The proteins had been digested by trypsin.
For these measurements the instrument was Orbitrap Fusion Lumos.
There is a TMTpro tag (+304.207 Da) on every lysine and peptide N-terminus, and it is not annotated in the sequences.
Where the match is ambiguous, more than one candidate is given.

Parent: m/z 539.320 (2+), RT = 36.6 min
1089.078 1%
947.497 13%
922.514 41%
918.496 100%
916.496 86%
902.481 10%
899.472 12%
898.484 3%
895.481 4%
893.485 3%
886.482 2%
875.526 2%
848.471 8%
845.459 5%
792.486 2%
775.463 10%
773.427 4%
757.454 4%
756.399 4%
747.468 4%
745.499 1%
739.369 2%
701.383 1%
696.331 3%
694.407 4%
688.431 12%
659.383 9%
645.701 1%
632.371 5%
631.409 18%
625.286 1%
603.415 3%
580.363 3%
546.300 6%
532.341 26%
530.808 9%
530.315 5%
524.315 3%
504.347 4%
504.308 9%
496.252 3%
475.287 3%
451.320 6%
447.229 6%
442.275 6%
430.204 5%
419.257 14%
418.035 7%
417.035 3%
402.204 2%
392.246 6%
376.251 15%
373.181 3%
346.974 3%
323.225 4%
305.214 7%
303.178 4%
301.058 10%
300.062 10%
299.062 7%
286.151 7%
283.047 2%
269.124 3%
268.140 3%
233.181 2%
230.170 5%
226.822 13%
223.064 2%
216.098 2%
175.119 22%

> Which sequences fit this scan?
NLVGSQR (prob. 99%)

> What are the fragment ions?
y1 at 175.12, y2-NH3 at 286.15, y2 at 303.18, tag ion at 305.21, y3-NH3 at 373.18, b1 at 419.26, y4-NH3 at 430.20, y4 at 447.23, a2 at 504.35, precursor-H2O^2+ at 530.32, precursor-NH3^2+ at 530.81, b2 at 532.34, y5 at 546.30, a3 at 603.42, b3 at 631.41, y6 at 659.38, b4 at 688.43, a5 at 747.47, b5-H2O at 757.45, b5 at 775.46

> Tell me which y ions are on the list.
y1, y2, y4, y5 and y6.

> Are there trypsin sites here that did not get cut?
No missed cleavages.